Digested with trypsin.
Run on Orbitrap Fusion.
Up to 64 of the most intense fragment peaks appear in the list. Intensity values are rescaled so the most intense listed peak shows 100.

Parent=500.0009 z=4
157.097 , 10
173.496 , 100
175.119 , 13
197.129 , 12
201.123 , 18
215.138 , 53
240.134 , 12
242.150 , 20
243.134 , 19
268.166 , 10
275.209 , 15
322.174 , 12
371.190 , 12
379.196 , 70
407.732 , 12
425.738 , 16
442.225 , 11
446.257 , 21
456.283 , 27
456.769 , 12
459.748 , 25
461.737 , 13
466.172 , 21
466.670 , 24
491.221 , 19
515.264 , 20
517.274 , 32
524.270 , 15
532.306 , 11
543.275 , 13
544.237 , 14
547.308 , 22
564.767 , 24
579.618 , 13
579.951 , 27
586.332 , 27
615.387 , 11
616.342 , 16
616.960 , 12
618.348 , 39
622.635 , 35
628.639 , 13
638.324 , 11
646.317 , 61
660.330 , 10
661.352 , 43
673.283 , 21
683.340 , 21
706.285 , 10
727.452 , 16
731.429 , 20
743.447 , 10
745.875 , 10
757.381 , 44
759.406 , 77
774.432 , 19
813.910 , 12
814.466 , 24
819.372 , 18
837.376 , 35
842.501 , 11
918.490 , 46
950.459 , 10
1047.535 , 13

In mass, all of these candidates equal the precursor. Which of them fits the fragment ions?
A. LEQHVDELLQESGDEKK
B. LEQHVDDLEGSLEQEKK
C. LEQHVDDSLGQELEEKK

Choice B, LEQHVDDLEGSLEQEKK.

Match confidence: confident
Annotation: 215.138 a2, 918.490 y8, 661.352 y5, 837.376 b7, 459.748 y8 2+, 515.264 y9-H2O 2+, 243.134 b2, 491.221 b4-NH3, 774.432 y6, 819.372 b7-H2O, 275.209 y2, 524.270 y9 2+, 1047.535 y9, 628.639 y16 3+, 371.190 b3, 813.910 y14 2+, 322.174 y5-H2O 2+, 532.306 y4, 638.324 y11 2+, 950.459 b8